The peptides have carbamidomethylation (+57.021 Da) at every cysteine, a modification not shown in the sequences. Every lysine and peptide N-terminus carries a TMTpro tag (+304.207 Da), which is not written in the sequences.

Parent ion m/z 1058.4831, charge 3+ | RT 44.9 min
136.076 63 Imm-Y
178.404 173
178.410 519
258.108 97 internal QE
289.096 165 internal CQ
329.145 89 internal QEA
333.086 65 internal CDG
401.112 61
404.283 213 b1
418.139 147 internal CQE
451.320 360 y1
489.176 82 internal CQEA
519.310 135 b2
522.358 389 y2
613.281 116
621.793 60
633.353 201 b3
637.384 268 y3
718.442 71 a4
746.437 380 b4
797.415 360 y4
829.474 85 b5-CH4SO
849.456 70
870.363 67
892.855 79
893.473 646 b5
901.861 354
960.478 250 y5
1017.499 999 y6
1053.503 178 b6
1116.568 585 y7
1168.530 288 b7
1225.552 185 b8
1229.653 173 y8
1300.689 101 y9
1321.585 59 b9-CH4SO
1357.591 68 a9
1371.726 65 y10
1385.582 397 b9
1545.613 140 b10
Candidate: VDNLM[+15.9949]CDGCCQEAAIVGYCDAK
Reliability: 99%
Next best: nothing close
Modified residues: oxidation on M5 | Bond coverage: 20 of 21 | Protein's organism: Homo sapiens | Order not fixed by the main ion series: Q11-E12

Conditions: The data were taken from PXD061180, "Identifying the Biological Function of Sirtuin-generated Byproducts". This sample is of Homo sapiens origin. The sample was digested using trypsin. Mass spectrometer Orbitrap Fusion Lumos, fragmentation HCD.